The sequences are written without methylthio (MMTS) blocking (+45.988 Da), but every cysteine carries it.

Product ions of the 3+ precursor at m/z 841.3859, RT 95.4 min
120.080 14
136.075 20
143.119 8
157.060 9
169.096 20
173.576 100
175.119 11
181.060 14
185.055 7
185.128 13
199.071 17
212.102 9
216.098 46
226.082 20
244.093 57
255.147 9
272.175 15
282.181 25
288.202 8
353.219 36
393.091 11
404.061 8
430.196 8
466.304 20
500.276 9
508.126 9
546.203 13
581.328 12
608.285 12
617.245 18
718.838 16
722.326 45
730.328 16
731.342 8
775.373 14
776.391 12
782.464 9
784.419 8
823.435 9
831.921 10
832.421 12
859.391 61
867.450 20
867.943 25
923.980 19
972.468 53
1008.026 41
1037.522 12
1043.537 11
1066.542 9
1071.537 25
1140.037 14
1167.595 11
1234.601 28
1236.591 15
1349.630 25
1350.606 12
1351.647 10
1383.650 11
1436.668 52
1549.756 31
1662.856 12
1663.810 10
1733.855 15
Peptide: NECDPALALLSDYVLHNSNTMR
Estimated confidence: confident, 99%
Calculated monoisotopic mass: 2521.1400 Da
Share of listed intensity explained: 64%
Bonds covered: 16 of 21
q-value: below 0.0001
From protein: 26S proteasome non-ATPase regulatory subunit 2 (Psmd2, Q8VDM4)
Protein positions: 457-478
Peak identities: {"136.08": "Y immonium", "169.10": "internal PA", "175.12": "y1+", "185.13": "internal AL", "216.10": "a2+", "226.08": "b2-H2O+", "244.09": "b2+", "282.18": "internal PAL", "353.22": "internal PALA", "393.09": "b3+", "430.20": "y7++", "466.30": "internal PALAL", "508.13": "b4+", "608.29": "y5+", "718.84": "y12++", "722.33": "y6+", "775.37": "y13++", "831.92": "y14++", "832.42": "y14++ isotope", "859.39": "y7+", "867.45": "y15++", "923.98": "y16++", "972.47": "y8+", "1008.03": "y18++", "1071.54": "y9+", "1140.04": "y20++", "1234.60": "y10+", "1349.63": "y11+", "1436.67": "y12+", "1549.76": "y13+", "1662.86": "y14+", "1733.86": "y15+"}

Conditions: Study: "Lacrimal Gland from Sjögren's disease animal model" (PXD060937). The specimen is from Mus musculus. Sample conditions: material: lacrimal gland; strain: BALB/c; health: healthy control; time: 38 weeks of age; extract: urea lysate, S-Trap tryptic digest. Digestion protease: trypsin. Tandem mass spectra were obtained on Orbitrap Fusion ETD by means of HCD fragmentation.